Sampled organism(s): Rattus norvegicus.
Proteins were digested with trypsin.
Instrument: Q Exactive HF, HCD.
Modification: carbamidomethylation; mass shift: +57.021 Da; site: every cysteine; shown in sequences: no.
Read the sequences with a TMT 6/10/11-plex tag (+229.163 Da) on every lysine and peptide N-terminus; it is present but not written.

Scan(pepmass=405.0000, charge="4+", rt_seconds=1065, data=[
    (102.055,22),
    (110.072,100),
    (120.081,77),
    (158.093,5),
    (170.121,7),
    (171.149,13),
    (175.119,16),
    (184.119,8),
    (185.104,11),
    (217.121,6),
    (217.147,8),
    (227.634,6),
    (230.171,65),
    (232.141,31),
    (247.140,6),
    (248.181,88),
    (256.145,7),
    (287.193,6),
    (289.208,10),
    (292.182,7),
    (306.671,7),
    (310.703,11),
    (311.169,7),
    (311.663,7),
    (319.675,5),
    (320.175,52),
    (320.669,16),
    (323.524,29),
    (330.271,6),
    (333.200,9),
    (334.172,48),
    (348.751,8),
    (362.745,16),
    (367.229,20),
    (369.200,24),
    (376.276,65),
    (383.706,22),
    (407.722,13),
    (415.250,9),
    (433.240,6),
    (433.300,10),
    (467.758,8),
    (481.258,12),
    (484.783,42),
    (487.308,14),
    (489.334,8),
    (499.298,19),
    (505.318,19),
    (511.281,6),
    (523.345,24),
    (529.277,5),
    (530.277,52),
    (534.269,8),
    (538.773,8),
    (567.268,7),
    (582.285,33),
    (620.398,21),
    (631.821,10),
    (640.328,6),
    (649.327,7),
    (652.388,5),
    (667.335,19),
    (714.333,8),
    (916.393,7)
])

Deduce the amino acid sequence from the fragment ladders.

For the precursor at m/z 405.0000 in charge state 4+, the neutral mass is 1615.971 Da.

The y series is read from the C-terminus and starts from water plus a proton (19.018):
y1 376.276: +357.258 = K(+229.16)
y2 523.345: +147.069 = F
y3 620.398: +97.053 = P
Between the last y ion and the whole peptide (MH+): 996.58 = a gap, left open

Start at 1.007 (a proton) and follow the b series from the N-terminus:
b1 367.229: +366.222 = H with the terminal +229.16
b3 511.281: +144.052 = tentatively G + S, order unknown
b4 640.328: +129.047 = E

The complement of y 620.398 lies 357.26 from b 640.328: K(+229.16)

These singly charged ions give only part of the sequence: H(144.052 Da)EKPFK.

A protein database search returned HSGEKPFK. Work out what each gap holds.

The gap of 144.052 is SG, calculated 144.053.
Peptide mass: 1615.965 Da (calculated).

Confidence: high, 99%
Fragment ions:
m/z 376.276: y1
m/z 523.345: y2
m/z 620.398: y3
m/z 310.703: y3++
m/z 489.334: y4++
m/z 367.229: b1
m/z 184.119: b1++
m/z 227.634: b2++
m/z 511.281: b3
m/z 256.145: b3++
m/z 640.328: b4
m/z 320.669: b4++
m/z 499.298: b5++
m/z 333.200: b5+++
m/z 247.140: b3-H2O++
m/z 311.663: b4-H2O++
m/z 102.055: immonium E
m/z 110.072: immonium H
m/z 120.081: immonium F
m/z 230.171: intact tag